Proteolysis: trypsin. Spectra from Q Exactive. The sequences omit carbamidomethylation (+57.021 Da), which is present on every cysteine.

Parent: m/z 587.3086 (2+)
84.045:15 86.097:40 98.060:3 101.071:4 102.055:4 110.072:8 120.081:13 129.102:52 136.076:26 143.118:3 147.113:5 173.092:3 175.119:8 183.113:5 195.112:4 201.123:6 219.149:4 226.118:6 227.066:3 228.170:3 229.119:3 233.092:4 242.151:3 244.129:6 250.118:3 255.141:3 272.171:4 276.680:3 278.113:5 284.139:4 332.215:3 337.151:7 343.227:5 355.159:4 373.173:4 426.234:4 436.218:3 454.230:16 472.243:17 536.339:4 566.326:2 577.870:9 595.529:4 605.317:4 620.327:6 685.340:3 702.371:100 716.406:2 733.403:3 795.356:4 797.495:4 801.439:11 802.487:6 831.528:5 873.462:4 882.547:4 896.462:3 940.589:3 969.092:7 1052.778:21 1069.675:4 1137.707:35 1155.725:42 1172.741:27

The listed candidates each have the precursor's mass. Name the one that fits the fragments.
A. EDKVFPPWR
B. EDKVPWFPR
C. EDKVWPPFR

Pick B, EDKVPWFPR. Matched b and y ion counts: 5 for A, 7 for B and 5 for C.

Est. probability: 0.98
Annotated peaks: 702.37 is y5, 472.24 is b4, 454.23 is b4-H2O, 84.05 is E-H2O immonium, 120.08 is F immonium, 801.44 is y6, 175.12 is y1, 373.17 is b3, 355.16 is b3-H2O, 272.17 is y2, 102.06 is a1, 605.32 is y4, 255.14 is y2-NH3, 227.07 is b2-H2O, 685.34 is y5-NH3